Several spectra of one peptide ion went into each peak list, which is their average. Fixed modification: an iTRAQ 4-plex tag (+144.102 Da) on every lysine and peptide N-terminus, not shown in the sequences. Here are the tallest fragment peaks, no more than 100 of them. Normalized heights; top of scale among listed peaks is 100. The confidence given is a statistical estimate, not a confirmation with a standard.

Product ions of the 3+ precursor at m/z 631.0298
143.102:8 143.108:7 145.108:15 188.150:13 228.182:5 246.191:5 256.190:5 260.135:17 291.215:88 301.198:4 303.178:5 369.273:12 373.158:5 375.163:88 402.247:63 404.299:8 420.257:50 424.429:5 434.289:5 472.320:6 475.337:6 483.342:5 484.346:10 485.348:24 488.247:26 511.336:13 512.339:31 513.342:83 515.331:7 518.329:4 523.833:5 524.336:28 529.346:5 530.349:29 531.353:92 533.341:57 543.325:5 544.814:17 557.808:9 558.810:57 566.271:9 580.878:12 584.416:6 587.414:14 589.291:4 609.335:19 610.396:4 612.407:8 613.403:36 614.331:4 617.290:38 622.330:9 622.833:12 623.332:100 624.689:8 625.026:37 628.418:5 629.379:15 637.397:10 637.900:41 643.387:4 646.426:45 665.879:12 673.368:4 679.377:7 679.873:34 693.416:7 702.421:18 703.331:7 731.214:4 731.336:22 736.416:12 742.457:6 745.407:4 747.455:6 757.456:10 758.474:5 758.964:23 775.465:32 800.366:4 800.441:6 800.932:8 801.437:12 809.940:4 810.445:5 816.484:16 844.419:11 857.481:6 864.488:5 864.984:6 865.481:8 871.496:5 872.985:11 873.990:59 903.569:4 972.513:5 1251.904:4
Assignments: {"291.215": "y1", "420.257": "y2", "533.341": "y3", "646.426": "y4", "775.465": "y5", "524.336": "y6^2", "580.878": "y7^2", "637.900": "y8^2", "702.421": "y9^2", "758.964": "y10^2", "816.484": "y11^2", "260.135": "b1", "375.163": "b2", "488.247": "b3", "617.290": "b4", "731.336": "b5", "844.419": "b6", "558.810": "b7^2", "623.332": "b8^2", "679.873": "b9^2", "736.416": "b10^2", "800.932": "b11^2", "402.247": "y2-H2O", "515.331": "y3-H2O", "628.418": "y4-H2O", "757.456": "y5-H2O", "693.416": "y9-H2O^2", "614.331": "b8-H2O^2", "589.291": "a4", "703.331": "a5", "625.026": "prec-H2O^3", "629.379": "ENLK internal", "145.108": "cleaved tag", "801.437": "b11^2 13C"}
Leading candidate: DDIENLKELIEK (confidence 0.99)
Elemental formula: C75[13C]9H143N18[15N]3O27
Bond coverage: 11 of 11
Residues the ladder does not order: none

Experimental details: Source organism: Plasmodium falciparum. Peptide fragmentation: HCD.